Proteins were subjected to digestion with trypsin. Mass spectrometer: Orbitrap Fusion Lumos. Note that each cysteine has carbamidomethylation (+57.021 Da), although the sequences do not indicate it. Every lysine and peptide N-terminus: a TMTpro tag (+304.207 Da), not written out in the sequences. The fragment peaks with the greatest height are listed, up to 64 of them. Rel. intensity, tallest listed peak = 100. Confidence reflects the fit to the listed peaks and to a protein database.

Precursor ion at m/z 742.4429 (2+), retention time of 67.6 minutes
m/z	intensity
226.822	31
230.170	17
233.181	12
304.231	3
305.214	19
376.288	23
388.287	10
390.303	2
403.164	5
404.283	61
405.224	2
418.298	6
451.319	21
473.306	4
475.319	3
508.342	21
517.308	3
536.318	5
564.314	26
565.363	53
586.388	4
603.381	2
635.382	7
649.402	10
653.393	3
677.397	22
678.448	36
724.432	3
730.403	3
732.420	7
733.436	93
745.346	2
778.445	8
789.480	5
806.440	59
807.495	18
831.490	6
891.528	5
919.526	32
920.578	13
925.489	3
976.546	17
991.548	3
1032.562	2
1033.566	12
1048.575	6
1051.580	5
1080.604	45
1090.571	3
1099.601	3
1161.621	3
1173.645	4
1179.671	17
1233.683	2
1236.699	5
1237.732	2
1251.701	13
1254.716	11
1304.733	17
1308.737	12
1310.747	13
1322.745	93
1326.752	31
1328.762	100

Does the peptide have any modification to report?
No, there is none to report.

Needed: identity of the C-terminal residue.
K = lysine.

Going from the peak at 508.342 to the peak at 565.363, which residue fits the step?
A gap of 57.021 fits glycine (G), residue mass 57.021.

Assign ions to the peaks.
451.319 is y1+ +K, 508.342 is y2+ +G, 565.363 is y3+ +G, 678.448 is y4+ +L, 807.495 is y5+ +E, 920.578 is y6+ +L, 1080.604 is y7+ +C, 404.283 is b1+ +V, 564.314 is b2+ +C, 677.397 is b3+ +L, 806.440 is b4+ +E, 919.526 is b5+ +L, 976.546 is b6+ +G, 1033.566 is b7+ +G, 789.480 is y5-H2O+, 376.288 is a1+, 536.318 is a2+, 649.402 is a3+, 778.445 is a4+, 891.528 is a5+, 733.436 is prec-H2O++, 403.164 is internal-CLE, 305.214 is tag ion

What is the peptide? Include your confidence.
  VCLELGGK (confidence 0.99)